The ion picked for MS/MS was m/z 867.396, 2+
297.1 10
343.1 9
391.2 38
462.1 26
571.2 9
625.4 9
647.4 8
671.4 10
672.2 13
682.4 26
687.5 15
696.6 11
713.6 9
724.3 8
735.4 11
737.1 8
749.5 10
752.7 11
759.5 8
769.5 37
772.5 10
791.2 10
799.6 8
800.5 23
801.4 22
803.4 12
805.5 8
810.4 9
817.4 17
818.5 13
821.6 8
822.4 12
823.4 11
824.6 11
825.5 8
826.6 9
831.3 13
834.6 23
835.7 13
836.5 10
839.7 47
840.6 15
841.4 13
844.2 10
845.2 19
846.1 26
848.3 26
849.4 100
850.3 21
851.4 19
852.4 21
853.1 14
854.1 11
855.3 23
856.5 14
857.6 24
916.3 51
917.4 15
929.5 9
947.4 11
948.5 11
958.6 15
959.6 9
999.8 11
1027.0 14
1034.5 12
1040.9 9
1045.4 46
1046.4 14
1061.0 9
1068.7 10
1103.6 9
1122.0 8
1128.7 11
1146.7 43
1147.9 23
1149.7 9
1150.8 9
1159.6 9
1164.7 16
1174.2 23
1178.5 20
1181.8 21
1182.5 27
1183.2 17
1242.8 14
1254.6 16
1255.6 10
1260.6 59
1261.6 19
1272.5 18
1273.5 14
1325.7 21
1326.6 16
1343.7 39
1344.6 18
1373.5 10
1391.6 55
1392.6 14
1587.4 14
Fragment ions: 1260.6 (y11), 1391.6 (y12), 916.3 (y8), 1045.4 (y9), 1146.7 (y10), 1343.7 (b13), 391.2 (y3), 769.5 (y7), 462.1 (y4), 682.4 (y6), 1261.6 (y11 isotope), 1344.6 (b13 isotope), 1272.5 (b12), 1254.6 (b12-H2O), 917.4 (y8 isotope), 1046.4 (y9 isotope), 1392.6 (y12 isotope), 1273.5 (b12 isotope), 672.2 (b7-NH3), 1034.5 (b10-H2O), 696.6 (y12²⁺), 947.4 (b9-H2O), 1255.6 (b12-H2O isotope), 343.1 (b4), 625.4 (y5), 571.2 (b6-NH3)
Proposed peptides:
1) GN(deam)GIMNTEFSGYAPFK (fairly confident)
Matched intensity: 36%
Cleavages seen: 10 of 15
Protein: Large ribosomal subunit assembly factor BipA (bipA, A0A1M6AWE5)
Protein's organism: Butyrivibrio fibrisolvens
Observed mass: 1732.777 Da
Stretches of unproven order: G1-I4, P14-K16

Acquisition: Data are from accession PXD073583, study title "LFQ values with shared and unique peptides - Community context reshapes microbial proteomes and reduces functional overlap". Sample conditions: medium: YCFA medium. Proteins were subjected to digestion with trypsin. The fragmentation method was CID. Fragments were measured at unit resolution, so match them within 0.5 m/z.